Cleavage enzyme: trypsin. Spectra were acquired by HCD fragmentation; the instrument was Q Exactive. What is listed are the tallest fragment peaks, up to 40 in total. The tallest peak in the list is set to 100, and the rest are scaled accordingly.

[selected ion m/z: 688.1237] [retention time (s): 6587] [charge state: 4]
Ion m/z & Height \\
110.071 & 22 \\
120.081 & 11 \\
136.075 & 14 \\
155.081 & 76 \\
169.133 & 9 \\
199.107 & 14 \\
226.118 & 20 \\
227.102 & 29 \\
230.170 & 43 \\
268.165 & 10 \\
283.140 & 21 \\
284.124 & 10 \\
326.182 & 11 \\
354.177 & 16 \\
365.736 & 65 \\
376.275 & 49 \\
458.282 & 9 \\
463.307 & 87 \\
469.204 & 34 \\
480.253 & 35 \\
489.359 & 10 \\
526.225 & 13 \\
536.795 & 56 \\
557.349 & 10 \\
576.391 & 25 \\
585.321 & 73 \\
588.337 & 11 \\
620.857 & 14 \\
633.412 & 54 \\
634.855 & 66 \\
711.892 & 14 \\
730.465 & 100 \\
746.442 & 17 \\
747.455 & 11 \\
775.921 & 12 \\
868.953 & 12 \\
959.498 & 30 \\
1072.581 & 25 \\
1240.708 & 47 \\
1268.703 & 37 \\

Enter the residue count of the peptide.
The peptide is 23 residues long.

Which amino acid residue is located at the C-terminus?
K, that is, lysine.

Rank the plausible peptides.
[+229.1629]-RESEVELPVPGAGADGPEPGLSK[+229.1629]
Certainty: almost certain

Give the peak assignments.
y1 376.275, y2 463.307, y3 576.391, y4 633.412, y5 730.465, y5++ 365.736, b6 959.498, b6++ 480.253, b7 1072.581, b7++ 536.795, b8++ 585.321, b9 1268.703, b9++ 634.855, b11++ 711.892, b13++ 775.921, b15++ 868.953, a9 1240.708, internal PG 155.081, internal PE-CO 199.107, internal PGA 226.118, internal PE 227.102, internal PGL 268.165, internal PGAG 283.140, internal GPE 284.124, internal PGAGA 354.177, internal PGAGAD 469.204, intact tag 230.170

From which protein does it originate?
RNA binding protein fox-1 homolog 2 (Rbfox2, Q8BP71), residues 25 to 47.

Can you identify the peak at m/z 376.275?
The ion y1 accounts for m/z 376.275: the last residue (K), charge 1+.